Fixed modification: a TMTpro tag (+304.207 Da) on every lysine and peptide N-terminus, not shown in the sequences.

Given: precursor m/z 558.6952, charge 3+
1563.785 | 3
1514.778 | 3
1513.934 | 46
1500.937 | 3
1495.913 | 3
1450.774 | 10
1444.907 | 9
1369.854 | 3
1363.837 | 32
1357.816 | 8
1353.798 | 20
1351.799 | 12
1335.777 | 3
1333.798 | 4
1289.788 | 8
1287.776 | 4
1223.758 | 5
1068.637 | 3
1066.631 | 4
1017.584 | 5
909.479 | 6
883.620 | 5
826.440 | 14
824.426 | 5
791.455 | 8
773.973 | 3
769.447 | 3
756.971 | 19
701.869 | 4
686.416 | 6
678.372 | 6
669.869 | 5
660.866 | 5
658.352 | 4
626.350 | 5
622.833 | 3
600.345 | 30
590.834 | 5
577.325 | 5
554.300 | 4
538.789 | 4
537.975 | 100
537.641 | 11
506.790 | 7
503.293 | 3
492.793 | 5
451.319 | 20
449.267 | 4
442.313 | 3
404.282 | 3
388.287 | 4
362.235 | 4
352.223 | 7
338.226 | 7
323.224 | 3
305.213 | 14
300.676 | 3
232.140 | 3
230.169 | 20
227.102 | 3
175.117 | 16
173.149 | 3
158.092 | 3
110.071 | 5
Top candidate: GSQTIKK
Probability correct: 90%
Could also be: n/a
PTMs: only the fixed ones; Formula: C56[13C]21H135N13[15N]6O20; Theoretical neutral mass: 1673.0657 Da; Explained intensity: 12%; Backbone bonds with an ion: 6 of 6; Protein: Integrin beta-1 (Itgb1, P09055); Species: Mus musculus; Measured neutral mass: 1673.064 Da; Residues the ladder does not order: none
Assigned peaks: 451.319 y1; 883.620 y2; 442.313 y2++; 362.235 b1; 449.267 b2; 577.325 b3; 678.372 b4; 791.455 b5; 1223.758 b6; 305.213 tag ion

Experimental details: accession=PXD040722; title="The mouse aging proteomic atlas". Organism(s): Mus musculus. Experimental condition: strain: C57BL/6J; genotype: wild type; mixed in run: ages 6, 15, 24 and 30 months. Digestion protease: trypsin. Spectrometer: Orbitrap Fusion Lumos.